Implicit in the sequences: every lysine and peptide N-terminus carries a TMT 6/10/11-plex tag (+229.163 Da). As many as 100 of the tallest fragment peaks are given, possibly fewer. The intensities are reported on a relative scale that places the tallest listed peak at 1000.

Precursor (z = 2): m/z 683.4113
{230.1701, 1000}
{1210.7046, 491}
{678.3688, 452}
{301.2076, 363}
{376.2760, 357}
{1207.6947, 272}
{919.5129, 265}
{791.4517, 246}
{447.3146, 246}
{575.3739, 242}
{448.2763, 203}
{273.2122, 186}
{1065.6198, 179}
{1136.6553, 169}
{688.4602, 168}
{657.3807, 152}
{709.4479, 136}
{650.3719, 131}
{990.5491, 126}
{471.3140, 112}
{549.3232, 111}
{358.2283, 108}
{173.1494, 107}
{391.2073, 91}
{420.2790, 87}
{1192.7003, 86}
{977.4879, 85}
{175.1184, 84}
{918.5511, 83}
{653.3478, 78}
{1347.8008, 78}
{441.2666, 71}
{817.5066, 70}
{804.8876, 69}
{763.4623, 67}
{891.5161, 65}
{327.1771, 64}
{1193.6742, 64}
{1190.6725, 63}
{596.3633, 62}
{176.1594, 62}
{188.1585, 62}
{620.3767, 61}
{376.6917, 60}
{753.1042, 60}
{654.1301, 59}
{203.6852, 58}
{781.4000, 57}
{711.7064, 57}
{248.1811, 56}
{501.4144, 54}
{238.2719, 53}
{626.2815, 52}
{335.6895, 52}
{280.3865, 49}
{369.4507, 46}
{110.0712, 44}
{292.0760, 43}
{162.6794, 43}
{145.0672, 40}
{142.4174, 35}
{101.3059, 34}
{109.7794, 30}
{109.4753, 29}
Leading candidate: AFTELQAK
Confidence: 99%
PTMs: only the fixed ones
Molecular formula: C57[13C]8H106N12[15N]2O17
Intensity explained: 56%
Backbone bonds with an ion: 7 of 7
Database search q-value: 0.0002
Order not fixed by the main ion series: none
Ion assignments:
whole tag	230.1701
a1	273.2122
b1	301.2076
y1	376.2760
a2	420.2790
y2	447.3146
b2	448.2763
b3	549.3232
y3	575.3739
a4	650.3719
b4	678.3688
y4	688.4602
a5	763.4623
b5	791.4517
y5	817.5066
a6	891.5161
y6	918.5511
b6	919.5129
b7	990.5491
y7	1065.6198

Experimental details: Source organism: Canis lupus familiaris. Recorded for this sample: strain: MDCK-II. enzyme=trypsin. Recorded on Orbitrap Fusion Lumos.